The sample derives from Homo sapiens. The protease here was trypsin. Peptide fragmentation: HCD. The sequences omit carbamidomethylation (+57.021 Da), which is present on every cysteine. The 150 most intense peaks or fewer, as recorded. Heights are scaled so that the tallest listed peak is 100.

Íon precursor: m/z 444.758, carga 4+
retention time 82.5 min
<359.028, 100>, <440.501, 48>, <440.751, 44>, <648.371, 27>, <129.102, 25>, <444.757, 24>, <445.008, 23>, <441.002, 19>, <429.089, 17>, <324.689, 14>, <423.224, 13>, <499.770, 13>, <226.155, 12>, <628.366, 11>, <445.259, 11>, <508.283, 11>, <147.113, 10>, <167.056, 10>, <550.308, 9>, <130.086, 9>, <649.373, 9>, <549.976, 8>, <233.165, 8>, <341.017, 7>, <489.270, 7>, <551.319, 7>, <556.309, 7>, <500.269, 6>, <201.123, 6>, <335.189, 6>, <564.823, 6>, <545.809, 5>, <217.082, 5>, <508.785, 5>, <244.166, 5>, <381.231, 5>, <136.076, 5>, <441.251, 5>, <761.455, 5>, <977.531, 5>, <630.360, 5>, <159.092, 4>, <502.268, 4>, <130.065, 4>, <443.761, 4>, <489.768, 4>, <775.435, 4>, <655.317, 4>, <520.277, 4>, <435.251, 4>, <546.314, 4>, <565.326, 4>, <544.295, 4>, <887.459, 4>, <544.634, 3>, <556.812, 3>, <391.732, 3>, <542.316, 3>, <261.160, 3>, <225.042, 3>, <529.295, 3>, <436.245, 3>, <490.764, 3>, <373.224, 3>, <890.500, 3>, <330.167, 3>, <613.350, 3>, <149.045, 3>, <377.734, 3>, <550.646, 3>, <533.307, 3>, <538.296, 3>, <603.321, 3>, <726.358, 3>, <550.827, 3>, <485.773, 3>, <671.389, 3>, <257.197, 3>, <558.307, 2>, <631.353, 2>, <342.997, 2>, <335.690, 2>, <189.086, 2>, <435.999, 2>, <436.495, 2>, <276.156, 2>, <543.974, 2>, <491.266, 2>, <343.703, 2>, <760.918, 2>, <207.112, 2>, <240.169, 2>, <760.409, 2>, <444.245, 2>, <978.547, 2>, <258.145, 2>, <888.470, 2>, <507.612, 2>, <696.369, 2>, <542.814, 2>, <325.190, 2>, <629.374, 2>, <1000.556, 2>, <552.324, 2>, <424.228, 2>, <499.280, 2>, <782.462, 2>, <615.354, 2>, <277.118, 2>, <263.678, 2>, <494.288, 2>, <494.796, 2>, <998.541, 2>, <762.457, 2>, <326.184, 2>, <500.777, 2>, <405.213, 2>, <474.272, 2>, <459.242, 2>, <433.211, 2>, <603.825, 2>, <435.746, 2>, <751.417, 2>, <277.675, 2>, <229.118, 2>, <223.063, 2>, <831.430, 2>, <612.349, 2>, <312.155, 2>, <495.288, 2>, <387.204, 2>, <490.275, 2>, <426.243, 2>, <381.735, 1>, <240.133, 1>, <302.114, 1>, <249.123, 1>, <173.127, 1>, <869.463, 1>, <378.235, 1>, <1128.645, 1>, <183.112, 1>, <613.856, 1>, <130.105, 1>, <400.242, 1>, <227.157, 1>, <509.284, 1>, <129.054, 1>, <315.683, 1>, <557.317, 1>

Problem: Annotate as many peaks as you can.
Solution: b2++ at 129.102, y1-NH3 at 130.086, y1 at 147.113, immonium W at 159.092, int LS-CO at 173.127, int LS-H2O at 183.112, int SE-CO at 189.086, int LS at 201.123, int SE at 217.082, int PK at 226.155, int PK isotope at 227.157, int DL at 229.118, b2-NH3 at 240.169, int FE-CO at 249.123, b2 at 257.197, y2-H2O at 258.145, y2 at 276.156, int FE at 277.118, b4-NH3++ at 277.675, int WD at 302.114, int LSE-H2O at 312.155, y5-H2O++ at 315.683, y5++ at 324.689, y5++ isotope at 325.190, int LSE at 330.167, b5-NH3++ at 335.189, b5-NH3++ isotope at 335.690, b5++ at 343.703, int PKF at 373.224, y6++ at 381.231, y6++ isotope at 381.735, b6-NH3++ at 391.732, b6++ at 400.242, y3-H2O at 405.213, y3 at 423.224, y3 isotope at 424.228, b7-NH3++ at 435.251, precursor-NH3++++ at 440.501, precursor-NH3++++ isotope at 440.751, precursor-NH3++++ 2nd isotope at 441.002, precursor-NH3++++ 3rd isotope at 441.251, precursor++++ at 444.757, precursor++++ isotope at 445.008, precursor++++ 2nd isotope at 445.259, y8++ at 489.270, y8++ isotope at 489.768, b8-H2O++ at 499.280, b8-NH3++ at 499.770, b8-NH3++ isotope at 500.269, int PKFE at 502.268, b8++ at 508.283, b8++ isotope at 508.785, b8++ 2nd isotope at 509.284, y4-H2O at 533.307, b13+++ at 543.974, y9++ at 545.809, y9++ isotope at 546.314, y13+++ at 549.976, y13+++ isotope at 550.308, y13+++ 2nd isotope at 550.646, y4 at 551.319, y4 isotope at 552.324, b9-NH3++ at 556.309, b9-NH3++ isotope at 556.812, b9-NH3++ 2nd isotope at 557.317, int KKWD at 558.307, b9++ at 564.823, b9++ isotope at 565.326, y10++ at 603.321, y10++ isotope at 603.825, b10++ at 613.350, b10++ isotope at 613.856, y5-H2O at 630.360, y5 at 648.371, y5 isotope at 649.373, y11++ at 696.369, y12++ at 760.409, y6 at 761.455, y6 isotope at 762.457, b6-NH3 at 782.462, y7 at 890.500, y8 at 977.531, b9 at 1128.645

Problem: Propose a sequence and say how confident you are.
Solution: KKKWDLSELPKFEK
Estimated probability: 0.99

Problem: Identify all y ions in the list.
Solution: y1, y2, y3, y4, y5, y6, y7, y8, y9, y10, y11, y12 and y13.

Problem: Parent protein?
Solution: Probable ATP-dependent RNA helicase DDX17 (DDX17, Q92841), residues 119 to 132.

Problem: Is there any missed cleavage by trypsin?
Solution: 4, after K1, K2, K3 and K11.